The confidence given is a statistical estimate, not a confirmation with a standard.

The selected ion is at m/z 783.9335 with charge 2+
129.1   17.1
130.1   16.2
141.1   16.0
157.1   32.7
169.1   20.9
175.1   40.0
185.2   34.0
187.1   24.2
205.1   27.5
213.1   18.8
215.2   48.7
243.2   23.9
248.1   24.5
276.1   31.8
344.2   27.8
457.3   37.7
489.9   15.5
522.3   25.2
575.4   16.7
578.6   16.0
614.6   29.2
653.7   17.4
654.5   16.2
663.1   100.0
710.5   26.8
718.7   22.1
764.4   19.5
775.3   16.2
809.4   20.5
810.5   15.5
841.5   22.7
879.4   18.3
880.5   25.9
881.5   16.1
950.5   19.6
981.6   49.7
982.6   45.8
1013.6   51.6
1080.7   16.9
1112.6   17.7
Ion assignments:
175.1,y1 +R
522.3,y4 +PIH
710.5,y6 +ST
809.4,y7 +V
880.5,y8 +A
981.6,y9 +T
1080.7,y10 +V
185.2,b2 +AI
157.1,a2 or y1-18
881.5,y8 13C
ID: AIGSGTVTAVSTPIHR
Probability: 99%
PTMs: none | Chemical formula: C67H115N21O22 | Calculated monoisotopic mass: 1565.8526 Da | Error: -0.1 ppm | Intensity explained: 27% | Backbone bonds with an ion: 8 of 15 | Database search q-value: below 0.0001 | Order not shown by the fragments: A1-I2, G3-T6, S11-T12, P13-H15

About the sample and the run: Sample species: Mycolicibacterium smegmatis. Enzyme: trypsin. The spectra were recorded on Orbitrap Fusion. Fragments were measured at unit resolution, so match them within 0.5 m/z.